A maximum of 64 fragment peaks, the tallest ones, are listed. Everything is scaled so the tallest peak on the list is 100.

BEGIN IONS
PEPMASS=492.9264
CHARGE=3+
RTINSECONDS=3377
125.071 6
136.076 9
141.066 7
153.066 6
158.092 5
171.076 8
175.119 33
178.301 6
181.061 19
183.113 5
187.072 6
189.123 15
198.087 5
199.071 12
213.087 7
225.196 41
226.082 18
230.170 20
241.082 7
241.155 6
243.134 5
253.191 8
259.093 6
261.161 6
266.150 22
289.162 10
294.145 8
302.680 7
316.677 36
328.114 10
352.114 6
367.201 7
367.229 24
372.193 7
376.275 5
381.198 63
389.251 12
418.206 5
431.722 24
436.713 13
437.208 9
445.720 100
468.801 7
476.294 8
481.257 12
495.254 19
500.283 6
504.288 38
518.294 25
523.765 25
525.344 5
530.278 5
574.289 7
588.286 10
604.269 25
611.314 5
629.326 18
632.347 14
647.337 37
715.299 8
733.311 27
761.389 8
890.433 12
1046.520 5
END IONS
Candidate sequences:
- (+229.16)-HHQEEVGELLG	99%
Modifications: a TMT 6/10/11-plex tag on the N-terminus
Elemental formula: C61[13C]4H102N17[15N]O21
Monoisotopic mass: 1475.7571 Da
Bonds covered: 9 of 10
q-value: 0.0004
Protein match: Neurofilament heavy polypeptide (Nefh, P19246)
Protein positions: 231-241
Taxon: Mus musculus
Measured neutral mass: 1475.757 Da
Interpreted peaks: 187.072 [int(GE)]; 189.123 [y2+]; 230.170 [cleaved tag]; 241.082 [int(EE-H2O)]; 243.134 [int(EL)]; 259.093 [int(EE)]; 316.677 [b3++]; 367.229 [b1+]; 372.193 [b4-H2O++]; 381.198 [b4++]; 436.713 [b5-H2O++]; 437.208 [b5-NH3++]; 445.720 [b5++]; 476.294 [a2+]; 495.254 [b6++]; 504.288 [b2+]; 523.765 [b7++]; 588.286 [b8++]; 632.347 [b3+]; 761.389 [b4+]; 890.433 [b5+]; 1046.520 [b7+]

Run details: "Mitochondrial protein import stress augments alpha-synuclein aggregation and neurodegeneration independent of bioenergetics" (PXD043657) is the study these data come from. Sample source (organism): Mus musculus. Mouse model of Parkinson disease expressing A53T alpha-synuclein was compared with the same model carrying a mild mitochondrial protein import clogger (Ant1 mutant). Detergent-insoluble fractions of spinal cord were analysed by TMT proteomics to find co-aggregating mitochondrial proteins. Sample details: material: spinal cord, Triton X-100 insoluble fraction; extract: 0.5% Triton X-100 insoluble fraction. Proteins were digested with trypsin. The measurements were made on Orbitrap Fusion Lumos.